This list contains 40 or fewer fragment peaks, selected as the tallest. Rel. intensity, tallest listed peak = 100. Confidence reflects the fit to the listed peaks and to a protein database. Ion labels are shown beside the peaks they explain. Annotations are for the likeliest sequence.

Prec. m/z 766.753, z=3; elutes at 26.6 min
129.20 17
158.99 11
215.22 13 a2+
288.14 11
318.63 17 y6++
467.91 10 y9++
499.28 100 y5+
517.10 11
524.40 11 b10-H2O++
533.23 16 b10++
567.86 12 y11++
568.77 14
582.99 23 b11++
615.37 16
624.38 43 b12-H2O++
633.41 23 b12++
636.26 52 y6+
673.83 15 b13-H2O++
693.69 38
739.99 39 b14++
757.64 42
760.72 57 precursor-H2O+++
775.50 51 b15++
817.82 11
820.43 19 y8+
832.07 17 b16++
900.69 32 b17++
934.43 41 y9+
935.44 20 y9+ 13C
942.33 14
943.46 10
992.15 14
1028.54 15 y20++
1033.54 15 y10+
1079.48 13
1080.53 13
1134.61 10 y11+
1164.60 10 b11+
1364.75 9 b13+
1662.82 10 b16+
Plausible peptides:
1. ELSHRLQGSGVTVNALHPGVAR, 0.90
Modifications: none
Chemical formula: C98H164N34O30
Theoretical neutral mass: 2297.2353 Da
Explained intensity: 74%
Bond coverage: 9 of 21
Protein: Retinol dehydrogenase 13 (Rdh13, Q8CEE7)
Location: 213-234
Taxon: Mus musculus
Measured neutral mass: 2297.237 Da

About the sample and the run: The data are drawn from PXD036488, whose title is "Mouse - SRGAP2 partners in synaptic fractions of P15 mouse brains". Organism: Mus musculus. Proteins were proteolysed with trypsin. Precursors were fragmented using HCD; instrument: Orbitrap Fusion. MS2 resolution: low (0.5 m/z tolerance).